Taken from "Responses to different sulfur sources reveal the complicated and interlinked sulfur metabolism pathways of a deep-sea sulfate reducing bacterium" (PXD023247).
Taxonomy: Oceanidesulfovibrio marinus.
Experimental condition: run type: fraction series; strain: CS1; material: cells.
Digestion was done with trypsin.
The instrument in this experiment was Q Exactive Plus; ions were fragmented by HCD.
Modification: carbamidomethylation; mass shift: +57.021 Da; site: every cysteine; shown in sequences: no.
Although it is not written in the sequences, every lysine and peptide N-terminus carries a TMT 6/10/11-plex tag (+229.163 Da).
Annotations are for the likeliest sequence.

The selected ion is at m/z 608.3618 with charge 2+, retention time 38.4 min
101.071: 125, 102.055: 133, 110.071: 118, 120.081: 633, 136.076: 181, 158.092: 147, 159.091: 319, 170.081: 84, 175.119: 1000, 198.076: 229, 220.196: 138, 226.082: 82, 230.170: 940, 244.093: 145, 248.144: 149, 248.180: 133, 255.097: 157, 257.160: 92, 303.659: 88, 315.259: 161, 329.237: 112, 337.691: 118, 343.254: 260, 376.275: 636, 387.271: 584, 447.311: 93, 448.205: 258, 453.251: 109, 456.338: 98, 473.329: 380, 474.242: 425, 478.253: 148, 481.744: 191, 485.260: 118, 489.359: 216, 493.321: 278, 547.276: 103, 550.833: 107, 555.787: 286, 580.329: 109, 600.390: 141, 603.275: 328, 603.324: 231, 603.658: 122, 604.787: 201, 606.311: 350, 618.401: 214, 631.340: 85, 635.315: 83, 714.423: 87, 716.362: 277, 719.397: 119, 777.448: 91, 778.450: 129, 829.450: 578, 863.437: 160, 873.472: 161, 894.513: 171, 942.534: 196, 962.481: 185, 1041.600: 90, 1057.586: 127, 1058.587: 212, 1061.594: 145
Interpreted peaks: 175.119 (y(1) +R) | 387.271 (y(3) +LV) | 631.340 (y(5) +ED) | 873.472 (y(7) +LE) | 343.254 (b(1) +I) | 456.338 (b(2) +L) | 714.423 (b(4) +EE) | 829.450 (b(5) +D) | 942.534 (b(6) +L) | 1041.600 (b(7) +V) | 158.092 (y(1)-NH3) | 257.160 (y(2)-NH3) | 315.259 (a(1)) | 102.055 (imm(E)) | 230.170 (intact tag)
Proposed peptides: {"ILEEDLVR": "99%"}
Calculated monoisotopic mass: 1214.7073 Da | Precursor error: +1.4 ppm | Intensity explained: 33% | Residues whose order the peaks leave open: none